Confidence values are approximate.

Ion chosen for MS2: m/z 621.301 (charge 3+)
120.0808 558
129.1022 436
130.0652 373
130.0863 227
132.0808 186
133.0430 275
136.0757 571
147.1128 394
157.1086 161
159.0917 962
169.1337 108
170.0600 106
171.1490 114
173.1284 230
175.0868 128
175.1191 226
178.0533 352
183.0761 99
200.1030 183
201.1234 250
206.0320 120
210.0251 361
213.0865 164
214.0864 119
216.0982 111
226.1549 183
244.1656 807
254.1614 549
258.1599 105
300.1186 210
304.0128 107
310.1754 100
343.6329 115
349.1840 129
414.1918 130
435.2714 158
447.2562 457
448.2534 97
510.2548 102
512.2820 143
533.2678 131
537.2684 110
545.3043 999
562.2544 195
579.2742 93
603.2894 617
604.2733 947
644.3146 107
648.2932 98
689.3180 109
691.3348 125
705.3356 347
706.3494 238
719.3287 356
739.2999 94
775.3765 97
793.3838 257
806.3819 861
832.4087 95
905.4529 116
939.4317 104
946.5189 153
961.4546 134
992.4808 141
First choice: LSPDSPLC(cam)SVTC(cam)PVSSR
Reliability: 99%
Mods: carbamidomethylation on C8 and carbamidomethylation on C12
Calculated monoisotopic mass: 1860.8710 Da
Explained intensity: 26%
Backbone bonds with an ion: 9 of 16
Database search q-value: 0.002
Source protein: Zona pellucida sperm-binding protein 2 (ZP2, Q05996)
Observed mass: 1860.881 Da
Peak labels:
120.0808 558 unknown
129.1022 436 unknown
130.0652 373 unknown
130.0863 227 unknown
132.0808 186 unknown
133.0430 275 imm C(cam)
136.0757 571 unknown
147.1128 394 unknown
157.1086 161 y_1-H2O
159.0917 962 unknown
169.1337 108 unknown
170.0600 106 unknown
171.1490 114 unknown
173.1284 230 a_2
175.0868 128 unknown
175.1191 226 y_1
178.0533 352 unknown
183.0761 99 unknown
200.1030 183 unknown
201.1234 250 b_2
206.0320 120 unknown
210.0251 361 unknown
213.0865 164 unknown
214.0864 119 unknown
216.0982 111 unknown
226.1549 183 unknown
244.1656 807 unknown
254.1614 549 unknown
258.1599 105 unknown
300.1186 210 internal SPD
304.0128 107 unknown
310.1754 100 unknown
343.6329 115 unknown
349.1840 129 y_3
414.1918 130 unknown
435.2714 158 unknown
447.2562 457 unknown
448.2534 97 y_4
510.2548 102 internal PDSPL
512.2820 143 unknown
533.2678 131 unknown
537.2684 110 unknown
545.3043 999 y_5
562.2544 195 unknown
579.2742 93 b_6-H2O
603.2894 617 unknown
604.2733 947 unknown
644.3146 107 unknown
648.2932 98 unknown
689.3180 109 unknown
691.3348 125 unknown
705.3356 347 y_6
706.3494 238 unknown
719.3287 356 unknown
739.2999 94 unknown
775.3765 97 unknown
793.3838 257 unknown
806.3819 861 y_7
832.4087 95 unknown
905.4529 116 y_8
939.4317 104 b_9-H2O
946.5189 153 unknown
961.4546 134 unknown
992.4808 141 y_9

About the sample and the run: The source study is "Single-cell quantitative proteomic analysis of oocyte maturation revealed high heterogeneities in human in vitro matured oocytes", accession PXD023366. Origin (species): Homo sapiens. Sample conditions: material: oocyte (single cell); time: metaphase II; treatment: in vivo maturation. Protease used: trypsin. Mass spectrometer Q Exactive HF, fragmentation HCD.